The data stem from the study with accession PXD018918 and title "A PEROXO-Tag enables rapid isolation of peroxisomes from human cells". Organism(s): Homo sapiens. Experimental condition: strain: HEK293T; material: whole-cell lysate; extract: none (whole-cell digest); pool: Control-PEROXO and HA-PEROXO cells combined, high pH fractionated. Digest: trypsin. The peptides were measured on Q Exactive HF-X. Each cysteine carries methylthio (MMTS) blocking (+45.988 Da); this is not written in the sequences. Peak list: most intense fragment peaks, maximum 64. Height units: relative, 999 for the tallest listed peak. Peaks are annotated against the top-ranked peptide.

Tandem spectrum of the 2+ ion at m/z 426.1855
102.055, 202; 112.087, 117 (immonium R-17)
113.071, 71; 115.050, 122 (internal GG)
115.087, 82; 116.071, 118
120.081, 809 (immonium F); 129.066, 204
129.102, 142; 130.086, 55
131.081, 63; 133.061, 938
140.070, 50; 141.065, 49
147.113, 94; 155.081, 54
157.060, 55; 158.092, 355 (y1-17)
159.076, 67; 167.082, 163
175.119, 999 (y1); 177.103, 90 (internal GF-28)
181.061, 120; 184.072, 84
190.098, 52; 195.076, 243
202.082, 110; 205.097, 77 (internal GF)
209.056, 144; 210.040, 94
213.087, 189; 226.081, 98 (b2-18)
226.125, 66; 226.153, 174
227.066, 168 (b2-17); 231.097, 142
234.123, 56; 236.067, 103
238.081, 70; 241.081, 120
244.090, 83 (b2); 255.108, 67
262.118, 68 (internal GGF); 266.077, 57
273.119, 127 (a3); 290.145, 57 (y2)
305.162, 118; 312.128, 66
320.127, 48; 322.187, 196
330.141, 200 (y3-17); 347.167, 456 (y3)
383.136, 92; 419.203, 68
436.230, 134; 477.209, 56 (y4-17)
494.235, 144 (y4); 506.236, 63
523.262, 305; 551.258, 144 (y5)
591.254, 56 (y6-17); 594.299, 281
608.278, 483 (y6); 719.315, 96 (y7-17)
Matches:
1. DQGGFGDR | 99%
Chemical formula: C34H50N12O14; Mass error: -0.6 ppm; Share of listed intensity explained: 46%; From protein: Far upstream element-binding protein 2 (KHSRP, Q92945); Taxon: Homo sapiens; Neutral mass: 850.356 Da; Order taken from the database: D1-Q2